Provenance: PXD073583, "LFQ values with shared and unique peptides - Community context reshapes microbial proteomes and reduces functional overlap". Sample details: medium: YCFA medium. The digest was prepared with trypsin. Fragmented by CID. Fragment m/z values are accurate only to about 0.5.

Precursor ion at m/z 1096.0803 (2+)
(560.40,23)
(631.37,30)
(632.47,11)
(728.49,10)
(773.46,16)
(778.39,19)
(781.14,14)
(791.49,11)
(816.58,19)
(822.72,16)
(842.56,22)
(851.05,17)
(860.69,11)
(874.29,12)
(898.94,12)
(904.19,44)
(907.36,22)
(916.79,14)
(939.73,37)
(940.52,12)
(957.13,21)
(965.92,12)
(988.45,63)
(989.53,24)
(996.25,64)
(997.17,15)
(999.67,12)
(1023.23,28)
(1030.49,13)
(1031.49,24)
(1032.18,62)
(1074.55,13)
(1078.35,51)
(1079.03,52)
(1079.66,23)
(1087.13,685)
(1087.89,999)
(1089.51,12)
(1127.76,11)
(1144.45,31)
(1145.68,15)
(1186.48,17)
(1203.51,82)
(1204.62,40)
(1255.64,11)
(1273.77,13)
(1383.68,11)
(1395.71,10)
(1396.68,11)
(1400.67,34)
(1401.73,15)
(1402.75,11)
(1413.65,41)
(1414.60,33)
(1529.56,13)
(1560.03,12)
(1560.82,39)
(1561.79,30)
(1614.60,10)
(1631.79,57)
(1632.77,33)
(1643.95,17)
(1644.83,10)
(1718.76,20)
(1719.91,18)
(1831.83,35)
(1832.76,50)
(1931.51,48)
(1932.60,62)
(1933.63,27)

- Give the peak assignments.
  m/z 560.40: y(5)
m/z 631.37: y(6) +A
m/z 988.45: y(9) +PLF
m/z 1144.45: y(10) +R
m/z 1400.67: y(12) +QQ
m/z 904.19: y(15)++ +YNE
m/z 939.73: y(16)++ +A
m/z 996.25: y(17)++ +L
m/z 1031.49: y(18)++ +A
m/z 1203.51: b(10)
m/z 1413.65: b(12) +PL
m/z 1560.82: b(13) +F
m/z 1631.79: b(14) +A
m/z 1718.76: b(15) +S
m/z 1831.83: b(16) +L
m/z 1087.13: p-H2O++
m/z 1087.89: p-NH3++
m/z 632.47: y(6) 13C
m/z 989.53: y(9) 13C
m/z 1204.62: b(10) 13C
m/z 1401.73: y(12) 13C
m/z 1414.60: b(12) 13C
m/z 1561.79: b(13) 13C
m/z 1632.77: b(14) 13C
m/z 1719.91: b(15) 13C

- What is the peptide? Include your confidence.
  EALAYNEQQRPLFASLVNK
P(correct): 0.99

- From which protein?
  Leucyl aminopeptidase (Aminopeptidase T) (SAMN02745229_00281, A0A1M5QEV9, Butyrivibrio fibrisolvens), residues 344 to 362.

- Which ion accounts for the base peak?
  Ion p-NH3++ is the peak at m/z 1087.89: the whole peptide after loss of ammonia.

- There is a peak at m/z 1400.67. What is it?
  The annotation at m/z 1400.67 is y(12), which stands for the last 12 residues (QQRPLFASLVNK), charge 1+.